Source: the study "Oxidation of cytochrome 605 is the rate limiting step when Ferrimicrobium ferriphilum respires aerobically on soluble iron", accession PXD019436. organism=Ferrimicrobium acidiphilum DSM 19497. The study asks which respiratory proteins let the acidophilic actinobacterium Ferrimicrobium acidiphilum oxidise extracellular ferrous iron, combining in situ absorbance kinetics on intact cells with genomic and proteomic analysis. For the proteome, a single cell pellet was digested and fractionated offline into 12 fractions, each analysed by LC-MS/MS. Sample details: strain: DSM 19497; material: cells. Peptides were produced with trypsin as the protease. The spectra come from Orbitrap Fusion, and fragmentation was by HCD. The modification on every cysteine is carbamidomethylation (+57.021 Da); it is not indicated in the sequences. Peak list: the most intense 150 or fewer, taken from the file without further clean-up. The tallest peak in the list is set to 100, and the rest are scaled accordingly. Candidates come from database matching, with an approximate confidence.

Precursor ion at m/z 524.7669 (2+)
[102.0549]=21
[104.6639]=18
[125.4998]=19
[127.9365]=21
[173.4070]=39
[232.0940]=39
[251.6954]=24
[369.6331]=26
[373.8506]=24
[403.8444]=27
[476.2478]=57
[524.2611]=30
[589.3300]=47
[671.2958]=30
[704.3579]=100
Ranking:
1. SGSLDIATER (0.90)
Modifications: none | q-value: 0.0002 | From protein: Gamma-glutamylputrescine oxidoreductase (puuB2, A0A0D8FXG9) | Protein positions: 135-144 | Precursor neutral mass: 1047.519 Da
Labelled peaks: 102.0549 imm E | 232.0940 b3+ | 476.2478 y4+ | 589.3300 y5+ | 704.3579 y6+